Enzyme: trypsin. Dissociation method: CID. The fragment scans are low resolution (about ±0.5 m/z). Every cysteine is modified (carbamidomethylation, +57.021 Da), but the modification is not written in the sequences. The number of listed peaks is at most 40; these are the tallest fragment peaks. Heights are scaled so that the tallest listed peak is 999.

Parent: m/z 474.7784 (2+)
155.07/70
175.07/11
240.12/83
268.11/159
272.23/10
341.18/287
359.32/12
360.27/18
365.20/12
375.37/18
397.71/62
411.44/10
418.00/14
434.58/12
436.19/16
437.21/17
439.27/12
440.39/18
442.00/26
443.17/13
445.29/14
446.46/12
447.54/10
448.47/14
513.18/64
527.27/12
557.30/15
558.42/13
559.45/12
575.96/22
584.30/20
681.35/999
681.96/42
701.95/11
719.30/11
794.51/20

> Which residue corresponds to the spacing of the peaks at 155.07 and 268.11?
The step is 113.04; leucine or isoleucine (L/I) has residue mass 113.08 and matches it.

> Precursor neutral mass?
Taking the proton mass 1.00728 off the m/z and then multiplying by 2 gives 947.542 Da.

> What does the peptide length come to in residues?
Length: 10 residues.

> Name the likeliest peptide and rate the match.
GPIPAPPATK - very high

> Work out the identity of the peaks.
155.07 [b2]; 240.12 [a3]; 268.11 [b3]; 341.18 [y7^2]; 397.71 [y8^2]; 513.18 [y5]; 681.35 [y7]